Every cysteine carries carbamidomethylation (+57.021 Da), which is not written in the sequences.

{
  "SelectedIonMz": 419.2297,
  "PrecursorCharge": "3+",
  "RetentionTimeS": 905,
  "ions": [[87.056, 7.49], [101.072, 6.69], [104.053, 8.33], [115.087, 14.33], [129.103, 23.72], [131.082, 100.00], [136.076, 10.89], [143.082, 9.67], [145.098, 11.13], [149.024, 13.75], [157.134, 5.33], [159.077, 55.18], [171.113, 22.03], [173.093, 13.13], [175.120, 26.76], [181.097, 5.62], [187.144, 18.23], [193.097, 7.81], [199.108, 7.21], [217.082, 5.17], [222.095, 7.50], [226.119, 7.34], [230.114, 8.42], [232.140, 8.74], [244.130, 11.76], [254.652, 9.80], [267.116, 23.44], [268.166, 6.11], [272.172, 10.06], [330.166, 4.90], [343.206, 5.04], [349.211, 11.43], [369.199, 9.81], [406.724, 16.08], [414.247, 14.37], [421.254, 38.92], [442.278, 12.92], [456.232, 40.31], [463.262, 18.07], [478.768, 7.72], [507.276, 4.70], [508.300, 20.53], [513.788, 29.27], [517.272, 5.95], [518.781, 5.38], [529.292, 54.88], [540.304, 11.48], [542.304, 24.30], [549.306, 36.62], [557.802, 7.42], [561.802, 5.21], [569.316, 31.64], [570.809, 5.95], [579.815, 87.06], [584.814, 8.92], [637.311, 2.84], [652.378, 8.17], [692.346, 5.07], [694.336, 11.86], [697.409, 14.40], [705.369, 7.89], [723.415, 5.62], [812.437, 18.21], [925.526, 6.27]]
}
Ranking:
1. SAATLDKISHGR, confident, 99%
Modifications: none; Chemical formula: C52H90N18O18; Mass error: -0.6 ppm; Share of listed intensity explained: 48%; Cleavages seen: 10 of 11; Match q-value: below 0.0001; Protein match: Alkanesulfonate monooxygenase (FMNH2-dependent aliphatic sulfonate monooxygenase 1) (FRAAL3305, Q0RKK9); Protein's organism: Frankia alni; Observed mass: 1254.667 Da; Residues the ladder does not order: S1-A2
Peaks accounted for: 115.087 = internal AA-28 | 131.082 = a2 | 143.082 = internal AA | 145.098 = internal AT-28 | 159.077 = b2 | 173.093 = internal AT | 175.120 = y1 | 230.114 = b3 | 232.140 = y2 | 244.130 = internal DK | 330.166 = internal TLD | 349.211 = y6^2+ | 369.199 = y3 | 406.724 = y7^2+ | 456.232 = y4 | 463.262 = y8^2+ | 513.788 = y9^2+ | 540.304 = y10-18^2+ | 549.306 = y10^2+ | 569.316 = y5 | 697.409 = y6 | 812.437 = y7 | 925.526 = y8

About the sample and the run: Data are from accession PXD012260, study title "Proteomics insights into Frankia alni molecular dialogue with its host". This one is from Frankia alni ACN14a. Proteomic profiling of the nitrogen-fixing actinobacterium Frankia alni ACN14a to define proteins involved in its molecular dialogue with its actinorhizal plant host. Proteins briefly run into SDS-PAGE, excised as a single band, trypsin-digested; peptides analysed by nanoLC-MS/MS on a Q Exactive HF. Conditions of this sample: strain: ACN14a. Digest: trypsin.